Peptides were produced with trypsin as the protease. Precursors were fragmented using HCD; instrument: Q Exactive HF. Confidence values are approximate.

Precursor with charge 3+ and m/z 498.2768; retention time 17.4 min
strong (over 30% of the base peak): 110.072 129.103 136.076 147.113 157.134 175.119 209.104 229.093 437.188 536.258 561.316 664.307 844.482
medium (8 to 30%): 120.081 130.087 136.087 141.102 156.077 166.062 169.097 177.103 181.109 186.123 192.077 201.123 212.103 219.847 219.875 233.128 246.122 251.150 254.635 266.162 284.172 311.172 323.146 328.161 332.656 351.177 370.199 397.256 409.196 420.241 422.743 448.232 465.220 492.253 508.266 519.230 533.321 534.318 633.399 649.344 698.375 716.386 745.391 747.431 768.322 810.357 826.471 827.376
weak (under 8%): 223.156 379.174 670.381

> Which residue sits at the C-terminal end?
Lysine, i.e. K.

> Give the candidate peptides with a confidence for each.
AHNNVLPNVHLHK, secure

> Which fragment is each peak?
Imm-H at 110.072 | y1-H2O at 129.103 | y1-NH3 at 130.087 | y1 at 147.113 | a2 at 181.109 | b2 at 209.104 | y2-H2O at 266.162 | y2 at 284.172 | internal PNV at 311.172 | b3 at 323.146 | internal NNV at 328.161 | internal NVH at 351.177 | y3 at 397.256 | a4 at 409.196 | y7^2 at 422.743 | b4 at 437.188 | internal PNVH at 448.232 | internal HNNV at 465.220 | a5 at 508.266 | b5-NH3 at 519.230 | y4 at 534.318 | b5 at 536.258 | internal PNVHL at 561.316 | b6 at 649.344 | internal PNVHLH at 698.375 | y6 at 747.431 | y7 at 844.482

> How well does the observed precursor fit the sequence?
The error is +1.8 ppm, given a calculated m/z of 498.2759.

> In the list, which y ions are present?
y1, y2, y3, y4, y6 and y7.

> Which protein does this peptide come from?
60S ribosomal protein L13 (PF3D7_0814000, Q8IAX6), residues 3 to 15.